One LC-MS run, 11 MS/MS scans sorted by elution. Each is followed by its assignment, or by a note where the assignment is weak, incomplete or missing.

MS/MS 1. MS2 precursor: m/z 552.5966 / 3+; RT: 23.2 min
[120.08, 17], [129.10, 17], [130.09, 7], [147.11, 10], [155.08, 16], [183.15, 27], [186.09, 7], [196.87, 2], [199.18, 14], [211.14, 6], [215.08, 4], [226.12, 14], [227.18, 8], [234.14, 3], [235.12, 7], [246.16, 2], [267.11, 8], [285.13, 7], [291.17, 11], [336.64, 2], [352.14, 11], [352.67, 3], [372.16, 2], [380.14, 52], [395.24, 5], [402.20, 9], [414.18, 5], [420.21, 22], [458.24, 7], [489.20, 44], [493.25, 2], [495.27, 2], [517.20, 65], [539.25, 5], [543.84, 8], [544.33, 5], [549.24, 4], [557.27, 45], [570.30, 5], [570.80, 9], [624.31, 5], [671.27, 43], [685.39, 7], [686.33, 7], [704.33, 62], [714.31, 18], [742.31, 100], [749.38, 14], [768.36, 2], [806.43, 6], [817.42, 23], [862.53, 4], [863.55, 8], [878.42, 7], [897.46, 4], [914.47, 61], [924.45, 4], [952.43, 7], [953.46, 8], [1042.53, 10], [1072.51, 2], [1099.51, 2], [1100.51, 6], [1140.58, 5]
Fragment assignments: y1 +K 147.11, y2 +S 234.14, y3 +G 291.17, y4 +E 420.21, y5 +H 557.27, y6 +F 704.33, y6(2+) 352.67, y7 +I 817.42, y8 +P 914.47, y9(2+) +A 493.25, y10 +G 1042.53, y11(2+) +P 570.30, b3 +C(+39.99)VH 380.14, b4 +H 517.20, b6 +PG 671.27, b7 +A 742.31, b9 +PI 952.43, b10 +F 1099.51, y1-H2O 129.10, y1-NH3 130.09, y4-H2O 402.20, y5-H2O 539.25, y6-H2O 686.33, a2 215.08, a3 352.14, a4 489.20, a7 714.31, a9 924.45, PG internal 155.08, PI-CO internal 183.15, PI internal 211.14, PGA internal 226.12, HP internal 235.12, HE internal 267.11, FH internal 285.13, FHE internal 414.18, PIFH internal 495.27, PIFHE internal 624.31, imm. F 120.08
Top candidate: C(+39.99)VHHPGAPIFHEGSK
Confidence in the match: likely, 70%
Observed mass: 1654.768 Da

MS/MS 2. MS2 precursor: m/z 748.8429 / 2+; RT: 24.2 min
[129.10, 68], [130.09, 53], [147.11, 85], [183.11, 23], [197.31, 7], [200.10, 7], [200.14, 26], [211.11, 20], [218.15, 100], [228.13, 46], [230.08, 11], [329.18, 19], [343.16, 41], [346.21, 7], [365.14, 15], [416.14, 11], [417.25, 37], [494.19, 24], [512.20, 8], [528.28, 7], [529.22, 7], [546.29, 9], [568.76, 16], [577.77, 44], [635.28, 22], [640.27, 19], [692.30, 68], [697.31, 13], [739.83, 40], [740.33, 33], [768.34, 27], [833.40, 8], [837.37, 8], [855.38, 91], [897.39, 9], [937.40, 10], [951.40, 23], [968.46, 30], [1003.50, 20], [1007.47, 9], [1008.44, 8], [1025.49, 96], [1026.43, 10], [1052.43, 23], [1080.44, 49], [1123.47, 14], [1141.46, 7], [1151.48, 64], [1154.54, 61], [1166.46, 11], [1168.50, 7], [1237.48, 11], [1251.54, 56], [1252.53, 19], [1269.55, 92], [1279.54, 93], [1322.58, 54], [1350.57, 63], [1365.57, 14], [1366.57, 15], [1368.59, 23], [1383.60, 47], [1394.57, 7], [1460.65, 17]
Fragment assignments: y1 +K 147.11, y2 +A 218.15, y3 +Q 346.21, y4 +A 417.25, y5 +E 546.29, y6 +E(+21.98) 697.31, y7 +A 768.34, y8 +S 855.38, y9 +L 968.46, y10 +G 1025.49, y11 +E 1154.54, y11(2+) 577.77, y12 +D 1269.55, y12(2+) 635.28, y13 +N 1383.60, y13(2+) 692.30, b2 +IN 228.13, b3 +D 343.16, b5 +EG 529.22, b9 951.40, b10 +E 1080.44, b11 +A 1151.48, b12 +Q 1279.54, b13 +A 1350.57, y1-H2O 129.10, y1-NH3 130.09, y3-NH3 329.18, y5-H2O 528.28, y8-H2O 837.37, y10-H2O 1007.47, y11-H2O(2+) 568.76, y12-H2O 1251.54, y12-NH3 1252.53, y13-NH3 1366.57, b2-NH3 211.11, b5-NH3 512.20, a2 200.14, a13 1322.58, p-H2O(2+) 739.83, p-NH3(2+) 740.33, AQ internal 200.10, ND internal 230.08, NDEG internal 416.14
Top candidate: INDEGLSAEEAQAK with a sodium ion in place of a proton (+21.982 Da) (unlocalised)
Confidence in the match: very likely, 90%
Observed mass: 1495.671 Da

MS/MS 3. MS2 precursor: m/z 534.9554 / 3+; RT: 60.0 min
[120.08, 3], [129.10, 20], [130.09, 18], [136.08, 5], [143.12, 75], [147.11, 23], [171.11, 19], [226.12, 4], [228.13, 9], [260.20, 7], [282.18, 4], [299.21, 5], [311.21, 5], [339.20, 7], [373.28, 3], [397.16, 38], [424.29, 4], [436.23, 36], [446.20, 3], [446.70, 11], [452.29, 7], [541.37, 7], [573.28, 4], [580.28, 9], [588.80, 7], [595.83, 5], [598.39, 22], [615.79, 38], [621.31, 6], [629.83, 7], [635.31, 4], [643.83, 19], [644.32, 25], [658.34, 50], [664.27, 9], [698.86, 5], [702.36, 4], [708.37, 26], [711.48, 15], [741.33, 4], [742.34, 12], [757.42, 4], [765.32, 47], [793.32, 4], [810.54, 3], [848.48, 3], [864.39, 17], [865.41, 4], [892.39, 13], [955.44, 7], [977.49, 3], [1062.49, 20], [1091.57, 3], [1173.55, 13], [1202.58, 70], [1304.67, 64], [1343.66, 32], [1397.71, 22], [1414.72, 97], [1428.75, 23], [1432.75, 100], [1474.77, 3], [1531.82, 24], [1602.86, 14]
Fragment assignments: y1 +K 147.11, y2 +I 260.20, y3 +L 373.28, y5 +PA 541.37, y6 +G 598.39, y7 +I 711.48, y8 +V 810.54, y10 +NE(+37.95) 1091.57, y11(2+) +V 595.83, y13 +QN 1432.75, y14 +V 1531.82, b2 +AV 171.11, b7 793.32, b8 +V 892.39, b10 +IG 1062.49, b13 +PAL 1343.66, y1-H2O 129.10, y1-NH3 130.09, y13-NH3(2+) 708.37, a2 143.12, a7 765.32, a8 864.39, p 1602.86, GPA internal 226.12, VQ internal 228.13, PAL internal 282.18, IGPA internal 339.20
Top candidate: AVQNVNEVIGPALIK, carrying a calcium ion in place of two protons (+37.947 Da) at an undetermined site
Confidence in the match: very likely, 90%
Observed mass: 1601.844 Da

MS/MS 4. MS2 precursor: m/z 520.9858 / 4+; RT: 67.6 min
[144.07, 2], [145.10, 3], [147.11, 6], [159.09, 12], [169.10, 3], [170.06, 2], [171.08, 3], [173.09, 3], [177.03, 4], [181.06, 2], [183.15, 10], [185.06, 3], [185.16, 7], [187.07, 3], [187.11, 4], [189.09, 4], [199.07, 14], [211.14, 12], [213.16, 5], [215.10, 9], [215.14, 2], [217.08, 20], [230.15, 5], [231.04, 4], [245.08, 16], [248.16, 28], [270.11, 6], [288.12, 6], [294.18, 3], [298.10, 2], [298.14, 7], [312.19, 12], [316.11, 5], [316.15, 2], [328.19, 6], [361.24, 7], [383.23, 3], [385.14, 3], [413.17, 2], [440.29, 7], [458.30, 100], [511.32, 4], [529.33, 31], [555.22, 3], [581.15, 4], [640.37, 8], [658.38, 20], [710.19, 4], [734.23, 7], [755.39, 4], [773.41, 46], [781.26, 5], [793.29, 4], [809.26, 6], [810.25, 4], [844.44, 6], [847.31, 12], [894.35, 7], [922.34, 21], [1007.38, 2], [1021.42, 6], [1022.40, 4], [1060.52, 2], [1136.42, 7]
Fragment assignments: y1 +K 147.11, y2 +T 248.16, y3 +L 361.24, y4 +P 458.30, y5 +A 529.33, y6 +E 658.38, y7 +D 773.41, y8 +A 844.44, y10 +DT 1060.52, b3 +WC(+305.07)D 710.19, b4 +V 809.26, b5 +L 922.34, b6 +V 1021.42, y2-H2O 230.15, y4-H2O 440.29, y5-H2O 511.32, y6-H2O 640.37, y7-H2O 755.39, a4 781.26, a5 894.35, TA-CO internal 145.10, AP internal 169.10, TA internal 173.09, PL-CO internal 183.15, VL-CO internal 185.16, AD internal 187.07, DV-CO internal 187.11, DT-CO internal 189.09, DT-H2O internal 199.07, PL internal 211.14, VL internal 213.16, DV internal 215.10, LT internal 215.14, DT internal 217.08, DE internal 245.08, DTA-H2O internal 270.11, DTA internal 288.12, PLT-H2O internal 294.18, ADE-H2O internal 298.10, EAP internal 298.14, PLT internal 312.19, ADE internal 316.11, VDT internal 316.15, DVL internal 328.19, APLT internal 383.23, DEAP internal 413.17, imm. W 159.09
Top candidate: WC(+305.07)DVLVDTADEAPLTK
Confidence in the match: very likely, 90%
Mods: glutathionylation on C2
Observed mass: 2079.914 Da

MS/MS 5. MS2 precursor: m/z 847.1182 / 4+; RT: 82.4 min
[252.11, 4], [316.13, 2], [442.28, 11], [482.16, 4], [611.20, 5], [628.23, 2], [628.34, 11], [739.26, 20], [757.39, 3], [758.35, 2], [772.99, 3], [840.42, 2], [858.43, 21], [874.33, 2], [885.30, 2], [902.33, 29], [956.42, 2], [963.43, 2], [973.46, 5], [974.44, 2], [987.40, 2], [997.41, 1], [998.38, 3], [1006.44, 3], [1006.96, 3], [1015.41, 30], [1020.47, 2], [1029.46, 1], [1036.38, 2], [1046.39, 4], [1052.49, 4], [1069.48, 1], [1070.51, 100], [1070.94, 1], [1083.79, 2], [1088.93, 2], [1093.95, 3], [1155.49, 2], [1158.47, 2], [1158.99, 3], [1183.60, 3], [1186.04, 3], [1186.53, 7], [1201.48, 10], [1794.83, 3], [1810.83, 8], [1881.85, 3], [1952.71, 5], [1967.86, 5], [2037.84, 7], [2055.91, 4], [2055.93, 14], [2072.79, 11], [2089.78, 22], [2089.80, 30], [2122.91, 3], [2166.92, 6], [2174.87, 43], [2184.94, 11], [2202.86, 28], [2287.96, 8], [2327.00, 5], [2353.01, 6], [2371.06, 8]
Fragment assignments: no ion series assigned
Top candidate: unknown
Observed mass: 3384.444 Da

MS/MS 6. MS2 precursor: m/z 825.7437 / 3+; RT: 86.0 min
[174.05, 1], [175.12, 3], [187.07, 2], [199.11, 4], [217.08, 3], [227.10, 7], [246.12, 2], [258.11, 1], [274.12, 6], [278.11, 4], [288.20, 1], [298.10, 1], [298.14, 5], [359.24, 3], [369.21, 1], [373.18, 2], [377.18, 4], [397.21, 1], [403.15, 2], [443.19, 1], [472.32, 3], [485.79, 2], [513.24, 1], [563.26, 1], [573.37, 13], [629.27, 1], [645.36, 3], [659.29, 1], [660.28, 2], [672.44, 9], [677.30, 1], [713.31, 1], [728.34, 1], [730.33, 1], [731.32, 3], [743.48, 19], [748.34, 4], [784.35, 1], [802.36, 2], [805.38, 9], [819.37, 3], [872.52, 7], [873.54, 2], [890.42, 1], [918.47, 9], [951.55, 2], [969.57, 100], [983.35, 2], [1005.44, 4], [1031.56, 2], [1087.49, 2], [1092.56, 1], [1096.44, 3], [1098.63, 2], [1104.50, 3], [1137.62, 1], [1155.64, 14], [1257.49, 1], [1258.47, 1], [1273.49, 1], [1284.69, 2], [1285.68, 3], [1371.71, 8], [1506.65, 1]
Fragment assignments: y1 +R 175.12, y2 +I 288.20, y3 +A 359.24, y4 +L 472.32, y5 +T 573.37, y6 +V 672.44, y7 +A 743.48, y8 +E 872.52, y9 +P 969.57, y11 +GE 1155.64, y12 +E 1284.69, y13 +S 1371.71, b2 +SW(+3.99) 278.11, b3 +V 377.18, b4 +W 563.26, b5 +N 677.30, b6 +A 748.34, b7 +A 819.37, b8 +A 890.42, b9 +D 1005.44, b10 +V 1104.50, b14 1506.65, y9-H2O 951.55, y11-H2O 1137.62, b5-H2O 659.29, b5-NH3 660.28, b6-H2O 730.33, b6-NH3 731.32, b10-NH3 1087.49, AD internal 187.07, EP-CO internal 199.11, SE internal 217.08, EP internal 227.10, AAD internal 258.11, PEA internal 298.14, PEAV internal 397.21, SEGE internal 403.15
Top candidate: SW(+3.99)VWNAAADVSEGEPEAVTLAIR
Confidence in the match: likely, 75%
Other candidates: SWVW(+3.99)NAAADVSEGEPEAVTLAIR, long shot, 10%
Localization is not certain.
Observed mass: 2474.209 Da

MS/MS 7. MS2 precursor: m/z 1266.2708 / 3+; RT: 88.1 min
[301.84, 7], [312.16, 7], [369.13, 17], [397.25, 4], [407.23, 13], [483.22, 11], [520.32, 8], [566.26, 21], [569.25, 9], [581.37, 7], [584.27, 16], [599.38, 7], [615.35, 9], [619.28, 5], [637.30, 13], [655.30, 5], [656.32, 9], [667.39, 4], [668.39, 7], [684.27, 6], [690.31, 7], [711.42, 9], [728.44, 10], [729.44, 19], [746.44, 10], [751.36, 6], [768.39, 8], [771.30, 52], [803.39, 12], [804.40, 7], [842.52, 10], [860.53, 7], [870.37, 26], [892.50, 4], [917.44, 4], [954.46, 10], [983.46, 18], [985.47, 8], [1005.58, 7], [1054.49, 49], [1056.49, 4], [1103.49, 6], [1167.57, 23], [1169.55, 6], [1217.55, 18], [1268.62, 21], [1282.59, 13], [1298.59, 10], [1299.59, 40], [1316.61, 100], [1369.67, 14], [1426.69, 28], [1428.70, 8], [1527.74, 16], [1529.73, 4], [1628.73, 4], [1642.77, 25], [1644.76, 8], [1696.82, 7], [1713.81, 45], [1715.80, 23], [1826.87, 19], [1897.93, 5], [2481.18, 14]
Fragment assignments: y2 +C(+119.00)K 369.13, y4 +TV 569.25, y5 +D 684.27, y6 +S 771.30, y7 +V 870.37, y8 +L 983.46, y9 +A 1054.49, y10 +L 1167.57, y11 +T 1268.62, y12 +T 1369.67, y13 +G 1426.69, y14 +T 1527.74, y15 +D 1642.77, y16 +A 1713.81, y17 +I 1826.87, y18 +A 1897.93, y24 2481.18, b6 619.28, b7 +A 690.31, b8 +I 803.39, b9 +N 917.44, b11 +GE 1103.49, b12 +N 1217.55, b13 +V 1316.61, y8-H2O(2+) 483.22, b13-H2O 1298.59, b13-NH3 1299.59, PVD internal 312.16, PVDGNT internal 584.27
Top candidate: FPSESAAINGENVPVDGNTAIADTGTTLALVSDTVC(+119.00)K
Confidence in the match: very likely, 90%
Mods: cysteinylation on C36
Observed mass: 3795.791 Da

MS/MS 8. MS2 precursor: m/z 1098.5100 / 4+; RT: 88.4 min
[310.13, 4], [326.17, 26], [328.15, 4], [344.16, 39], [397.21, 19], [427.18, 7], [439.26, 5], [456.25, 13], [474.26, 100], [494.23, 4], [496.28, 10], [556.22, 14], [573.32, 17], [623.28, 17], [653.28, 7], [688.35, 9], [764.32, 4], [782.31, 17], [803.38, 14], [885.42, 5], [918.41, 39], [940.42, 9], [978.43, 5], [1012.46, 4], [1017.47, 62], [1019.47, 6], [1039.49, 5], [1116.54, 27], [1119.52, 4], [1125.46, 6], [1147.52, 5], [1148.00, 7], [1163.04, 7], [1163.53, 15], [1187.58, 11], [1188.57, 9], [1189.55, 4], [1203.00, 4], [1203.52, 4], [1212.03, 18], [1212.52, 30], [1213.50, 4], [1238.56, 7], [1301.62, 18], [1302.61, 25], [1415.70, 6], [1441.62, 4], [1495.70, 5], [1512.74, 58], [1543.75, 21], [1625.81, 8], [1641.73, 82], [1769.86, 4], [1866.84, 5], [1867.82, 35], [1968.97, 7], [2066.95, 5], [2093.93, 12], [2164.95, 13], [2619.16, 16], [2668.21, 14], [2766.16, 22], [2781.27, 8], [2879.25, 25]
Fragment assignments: y4 474.26, y5 +V 573.32, y6 +D 688.35, y7 +D 803.38, y8 +D 918.41, y9 +V 1017.47, y10 +V 1116.54, y11 +A 1187.58, y12 +D 1302.61, y13 +L 1415.70, y14 +P 1512.74, y18 1968.97, b4 494.23, b5 +E 623.28, b9 1119.52, b13 1641.73, b15 +PE 1867.82, b17 +PE 2093.93, b18 +A 2164.95, b20(2+) +EE 1212.03, b22 +PV 2619.16, y4-H2O 456.25, b11-H3PO4 1301.62, b13-H3PO4 1543.75, b15-H3PO4 1769.86, b20-H3PO4(2+) 1163.04, b20-NH3(2+) 1203.52, b23-H3PO4 2668.21, EPV internal 326.17, PTE internal 328.15, PVM(+15.99) internal 344.16, PLDA internal 397.21, EPEA internal 427.18, LPLD internal 439.26, PLDAV internal 496.28, PEAEE internal 556.22, PEPEAE internal 653.28
Top candidate: DLQHEPDRQS(+79.97)ILEPEPEAEEPVM(+15.99)LPLDAVVDDDVPTEK
Confidence in the match: very likely, 90%
Other candidates: DLQHEPDRQS(+79.97)ILEPEPEAEEP(+15.99)VMLPLDAVVDDDVPTEK, long shot, 5%
Localization is not certain.
Mods: phosphorylation on S10 and oxidation on M23
Observed mass: 4390.011 Da

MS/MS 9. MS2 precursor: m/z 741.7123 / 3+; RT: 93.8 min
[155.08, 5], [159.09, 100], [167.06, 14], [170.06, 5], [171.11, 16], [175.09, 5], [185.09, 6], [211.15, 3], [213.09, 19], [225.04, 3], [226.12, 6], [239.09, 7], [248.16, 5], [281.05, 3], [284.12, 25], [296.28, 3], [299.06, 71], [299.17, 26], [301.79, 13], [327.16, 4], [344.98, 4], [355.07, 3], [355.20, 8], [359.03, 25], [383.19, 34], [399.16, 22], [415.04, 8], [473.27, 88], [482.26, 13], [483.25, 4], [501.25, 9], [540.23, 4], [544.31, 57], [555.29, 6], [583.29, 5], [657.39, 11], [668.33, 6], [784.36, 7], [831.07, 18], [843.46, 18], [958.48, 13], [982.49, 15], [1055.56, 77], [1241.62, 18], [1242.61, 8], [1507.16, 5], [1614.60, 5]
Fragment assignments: y2 +TK 248.16, y4 +PQ 473.27, y5 +A 544.31, y6 +I 657.39, y7 +W 843.46, y8 +D 958.48, y9 +P 1055.56, y10 +W 1241.62, b2 +GL 171.11, b3 +Q 299.17, b4 +W(+15.99) 501.25, b7 +PGE 784.36, b9 +VV 982.49, PG internal 155.08, PD-CO internal 185.09, PD internal 213.09, PQ internal 226.12, PGE internal 284.12, PQT internal 327.16, PGEV internal 383.19, WPD internal 399.16, PGEVV internal 482.26, PDWIA internal 583.29, PGEVVW internal 668.33, imm. W 159.09
Top candidate: GLQW(+15.99)PGEVVWPDWIAPQTK
Confidence in the match: likely, 75%
Observed mass: 2222.115 Da

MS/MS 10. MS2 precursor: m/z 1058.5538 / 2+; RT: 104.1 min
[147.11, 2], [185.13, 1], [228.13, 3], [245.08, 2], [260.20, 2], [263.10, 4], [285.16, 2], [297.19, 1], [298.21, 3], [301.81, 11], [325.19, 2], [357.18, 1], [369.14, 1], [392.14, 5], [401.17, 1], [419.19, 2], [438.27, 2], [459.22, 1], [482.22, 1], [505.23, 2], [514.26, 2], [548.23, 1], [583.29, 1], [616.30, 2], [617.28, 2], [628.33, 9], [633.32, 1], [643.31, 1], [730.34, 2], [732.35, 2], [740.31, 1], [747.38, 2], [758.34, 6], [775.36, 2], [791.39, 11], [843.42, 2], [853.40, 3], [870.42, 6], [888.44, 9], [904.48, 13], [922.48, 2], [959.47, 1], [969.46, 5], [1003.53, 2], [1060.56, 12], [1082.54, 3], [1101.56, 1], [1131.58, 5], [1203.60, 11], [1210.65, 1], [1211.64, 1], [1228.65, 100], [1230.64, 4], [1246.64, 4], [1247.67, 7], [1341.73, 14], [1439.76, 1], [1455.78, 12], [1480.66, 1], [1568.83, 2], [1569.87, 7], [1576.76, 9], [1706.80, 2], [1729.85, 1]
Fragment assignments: y1 +K 147.11, y2 +L 260.20, y6 628.33, y7 +Y 791.39, y8 +L 904.48, y9 +V 1003.53, y10 +G 1060.56, y11 +A 1131.58, y12 +P 1228.65, y13 +L 1341.73, y14 +N 1455.78, b4 419.19, b5 +E 548.23, b7 +LN 775.36, b8 +L 888.44, y4-H2O 438.27, y12-H2O 1210.65, y12-NH3 1211.64, b6-H2O 643.31, b7-NH3 758.34, LN internal 228.13, DE internal 245.08, FD internal 263.10, NLP internal 325.19, ELN internal 357.18, GDD(-18.01)V internal 369.14, FDE internal 392.14, FDEL internal 505.23
Top candidate: GVFDELNLPAGVLYGDD(-18.01)VLK
Confidence in the match: likely, 65%
Other candidates: GVFDELNLPAGVLYGD(-18.01)DVLK, long shot, 25%
Localization is not certain.
Observed mass: 2115.093 Da

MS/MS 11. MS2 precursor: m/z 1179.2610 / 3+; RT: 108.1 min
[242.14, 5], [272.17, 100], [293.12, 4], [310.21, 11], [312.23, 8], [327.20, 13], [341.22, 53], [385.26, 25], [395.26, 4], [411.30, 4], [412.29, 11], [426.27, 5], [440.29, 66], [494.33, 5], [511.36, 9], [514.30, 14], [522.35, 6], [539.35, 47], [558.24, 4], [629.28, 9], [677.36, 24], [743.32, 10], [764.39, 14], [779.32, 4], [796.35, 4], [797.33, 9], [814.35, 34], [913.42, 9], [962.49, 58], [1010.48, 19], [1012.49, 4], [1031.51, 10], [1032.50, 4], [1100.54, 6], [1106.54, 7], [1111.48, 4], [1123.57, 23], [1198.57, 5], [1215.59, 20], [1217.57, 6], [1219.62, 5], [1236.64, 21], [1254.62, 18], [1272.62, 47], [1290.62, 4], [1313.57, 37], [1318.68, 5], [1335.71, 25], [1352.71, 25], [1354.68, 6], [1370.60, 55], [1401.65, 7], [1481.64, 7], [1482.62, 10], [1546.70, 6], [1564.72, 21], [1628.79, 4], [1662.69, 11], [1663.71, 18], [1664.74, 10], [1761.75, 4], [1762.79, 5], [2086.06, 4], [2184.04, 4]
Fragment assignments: y2 +PR 272.17, y3 +I 385.26, y4 +E 514.30, y5 +Y 677.36, y6 +S 764.39, y8 +PT 962.49, y11 +PSS(+79.97) 1313.57, y12 +G 1370.60, y14 +YE 1662.69, y19 2184.04, b3 +VQL 341.22, b4 +V 440.29, b5 +V 539.35, b13 1352.71, y9-H3PO4 1031.51, y9-H2O 1111.48, y11-H3PO4 1215.59, y12-H3PO4 1272.62, y13-H3PO4 1401.65, y13-H2O 1481.64, y13-NH3 1482.62, y14-H3PO4 1564.72, y19-H3PO4 2086.06, a4 412.29, a5 511.36, PVL internal 310.21, LVV internal 312.23, PETTE internal 558.24, PETTEA internal 629.28
Top candidate: VQLVVPETTEANAPVLLVYEGPSS(+79.97)PTSYEIPR
Confidence in the match: near certain, 98%
Mods: phosphorylation on S24
Observed mass: 3534.761 Da

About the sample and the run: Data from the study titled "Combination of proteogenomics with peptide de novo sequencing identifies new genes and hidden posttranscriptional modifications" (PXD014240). Source species: Sordaria macrospora. The sample: strain: R19027 (wild type); genotype: wild type; genome: PRJNA391581; material: mycelium; time: 7 days; medium: BMM liquid medium; method: trypsin digestion, pH 8. enzyme=trypsin.